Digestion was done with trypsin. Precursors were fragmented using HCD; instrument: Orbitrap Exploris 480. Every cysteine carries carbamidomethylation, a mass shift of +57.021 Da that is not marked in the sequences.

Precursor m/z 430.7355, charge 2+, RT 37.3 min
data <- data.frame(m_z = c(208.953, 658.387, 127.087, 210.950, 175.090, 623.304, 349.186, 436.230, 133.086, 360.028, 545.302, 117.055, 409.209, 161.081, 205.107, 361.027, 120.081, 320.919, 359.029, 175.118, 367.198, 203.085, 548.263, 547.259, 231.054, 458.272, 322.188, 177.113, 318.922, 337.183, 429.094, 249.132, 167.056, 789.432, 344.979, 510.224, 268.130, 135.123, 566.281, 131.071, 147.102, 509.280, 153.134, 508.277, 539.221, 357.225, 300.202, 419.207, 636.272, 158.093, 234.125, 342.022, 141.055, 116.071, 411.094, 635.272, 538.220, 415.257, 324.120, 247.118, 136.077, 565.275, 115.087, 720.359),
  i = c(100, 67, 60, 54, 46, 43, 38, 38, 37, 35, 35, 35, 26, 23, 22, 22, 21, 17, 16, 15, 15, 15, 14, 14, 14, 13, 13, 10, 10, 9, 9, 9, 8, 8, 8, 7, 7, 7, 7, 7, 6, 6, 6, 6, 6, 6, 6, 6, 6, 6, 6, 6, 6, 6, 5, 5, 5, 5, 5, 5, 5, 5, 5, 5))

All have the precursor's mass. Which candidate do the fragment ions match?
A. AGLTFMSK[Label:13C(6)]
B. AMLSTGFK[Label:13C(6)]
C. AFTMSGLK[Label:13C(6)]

B, peptide AMLSTGFK[Label:13C(6)].

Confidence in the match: very high
Annotation:
imm. F	120.08
y1-H2O+	135.12
y1+	153.13
a2+	175.09
b2+	203.09
y2+	300.20
y3+	357.23
y4+	458.27
y5+	545.30
y6+	658.39
y7+	789.43